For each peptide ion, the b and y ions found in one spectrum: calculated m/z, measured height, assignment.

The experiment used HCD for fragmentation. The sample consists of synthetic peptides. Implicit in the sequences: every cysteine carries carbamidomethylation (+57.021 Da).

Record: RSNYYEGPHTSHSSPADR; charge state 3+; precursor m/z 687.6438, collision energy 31
175.119 100 [y1]
385.183 16 [y7^2]
428.699 14 [y8^2]
479.223 18 [y9^2]
521.247 15 [b4]
545.268 34 [y5]
552.747 68 [b9^2]
603.270 34 [b10^2]
624.789 51 [y12^2]
632.300 100 [y6]
684.310 19 [b5]
769.359 53 [y7]
813.353 43 [b6]
856.391 59 [y8]
870.374 66 [b7]
943.906 38 [b17^2]
957.438 52 [y9]
967.427 19 [b8]
1094.497 16 [y10]
1104.486 18 [b9]

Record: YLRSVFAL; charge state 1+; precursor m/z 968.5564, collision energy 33
277.155 62 [b2]
433.256 100 [b3]
520.288 40 [b4]
619.356 31 [b5]
692.409 40 [y6]
766.425 19 [b6]
837.462 65 [b7]

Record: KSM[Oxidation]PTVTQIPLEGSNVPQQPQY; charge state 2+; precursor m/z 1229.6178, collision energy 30
310.140 9 [y2]
363.170 5 [b3]
407.193 100 [y3]
535.251 10 [y4]
660.339 6 [b6]
760.362 85 [y6]
761.386 17 [b7]
849.940 6 [b16^2]
859.431 6 [y7]
889.445 10 [b8]
1002.529 50 [b9]
1456.707 6 [y13]
1698.873 6 [b16]

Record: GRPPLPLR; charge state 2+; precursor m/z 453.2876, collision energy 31
175.119 24 [y1]
214.130 42 [b2]
288.203 1 [y2]
298.200 3 [y5^2]
309.690 5 [b6^2]
311.183 1 [b3]
346.726 29 [y6^2]
366.232 1 [b7^2]
385.256 7 [y3]
424.777 1 [y7^2]
498.340 2 [y4]
521.319 17 [b5]
595.393 15 [y5]
618.372 1 [b6]
692.445 100 [y6]
731.456 11 [b7]

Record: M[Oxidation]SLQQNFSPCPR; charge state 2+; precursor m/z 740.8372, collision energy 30
175.119 3 [y1]
235.075 62 [b2]
272.172 23 [y2]
348.159 54 [b3]
432.202 10 [y3]
476.217 16 [b4]
529.255 89 [y4]
604.276 9 [b5]
616.287 89 [y5]
623.803 2 [y10^2]
763.356 52 [y6]
865.387 3 [b7]
877.398 79 [y7]
1005.457 100 [y8]
1133.516 89 [y9]
1246.600 21 [y10]
1333.632 9 [y11]

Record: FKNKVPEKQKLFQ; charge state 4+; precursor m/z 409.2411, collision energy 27
147.076 31 [y1]
259.658 6 [b4^2]
276.171 12 [b2]
294.145 12 [y2]
309.192 74 [b5^2]
324.527 1 [b8^3]
332.195 1 [y5^2]
339.862 6 [y8^3]
357.719 2 [b6^2]
367.213 1 [b9^3]
372.885 1 [y9^3]
390.214 7 [b3]
396.242 4 [y6^2]
407.229 4 [y3]
409.912 1 [b10^3]
415.584 1 [y10^3]
447.606 8 [b11^3]
453.598 4 [y11^3]
460.764 2 [y7^2]
486.287 4 [b8^2]
496.296 10 [y12^3]
496.629 19 [b12^3]
509.290 100 [y8^2]
518.309 19 [b4]
535.324 5 [y4]
550.317 2 [b9^2]
558.824 2 [y9^2]
614.364 1 [b10^2]
617.377 7 [b5]
622.872 1 [y10^2]
663.382 5 [y5]
670.906 4 [b11^2]
679.893 1 [y11^2]
791.477 7 [y6]
920.520 3 [y7]
971.567 1 [b8]
1017.573 1 [y8]